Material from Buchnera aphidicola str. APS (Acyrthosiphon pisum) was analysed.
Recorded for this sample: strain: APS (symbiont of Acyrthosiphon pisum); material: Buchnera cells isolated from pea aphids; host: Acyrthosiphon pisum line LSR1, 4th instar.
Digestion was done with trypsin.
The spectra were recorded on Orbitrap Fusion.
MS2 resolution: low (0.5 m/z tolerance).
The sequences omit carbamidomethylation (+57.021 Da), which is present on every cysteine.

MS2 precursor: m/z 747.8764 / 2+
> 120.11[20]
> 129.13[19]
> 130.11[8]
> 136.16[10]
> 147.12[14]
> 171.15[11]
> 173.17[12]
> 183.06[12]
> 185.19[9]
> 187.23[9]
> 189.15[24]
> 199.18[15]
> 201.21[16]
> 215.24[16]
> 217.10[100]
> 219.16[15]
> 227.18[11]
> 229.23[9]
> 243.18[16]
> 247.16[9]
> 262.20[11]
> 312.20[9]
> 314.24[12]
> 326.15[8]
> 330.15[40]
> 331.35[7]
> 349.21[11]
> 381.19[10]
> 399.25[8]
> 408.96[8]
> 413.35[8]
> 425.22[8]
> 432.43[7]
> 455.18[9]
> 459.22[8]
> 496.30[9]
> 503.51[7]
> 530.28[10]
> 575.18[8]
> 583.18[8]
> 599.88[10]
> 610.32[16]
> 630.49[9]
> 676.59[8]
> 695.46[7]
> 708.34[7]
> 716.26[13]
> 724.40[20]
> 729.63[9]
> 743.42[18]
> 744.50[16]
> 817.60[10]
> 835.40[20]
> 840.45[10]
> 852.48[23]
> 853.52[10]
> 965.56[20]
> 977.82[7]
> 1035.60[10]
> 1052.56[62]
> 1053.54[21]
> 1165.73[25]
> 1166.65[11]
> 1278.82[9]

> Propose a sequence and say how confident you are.
1. SELLSIQNNFSDK (prob. 0.99)

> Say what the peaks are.
217.10 b2, 1052.56 y9, 330.15 b3, 1165.73 y10, 189.15 a2, 852.48 y7, 1053.54 y9 M+1, 724.40 y6, 835.40 y7-NH3, 965.56 y8, 120.11 imm F, 129.13 y1-H2O, 610.32 y5, 199.18 b2-H2O, 147.12 y1, 262.20 y2, 349.21 y3, 1166.65 y10 M+1, 530.28 b5, 853.52 y7 M+1, 496.30 y4, 1278.82 y11, 312.20 b3-H2O, 425.22 b4-H2O, 583.18 y10²⁺, 695.46 y12-H2O²⁺

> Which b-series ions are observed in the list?
b2, b3 and b5.

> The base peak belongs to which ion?
m/z: 217.10 | Ion: b2 | Description: the first 2 residues (SE), charge 1+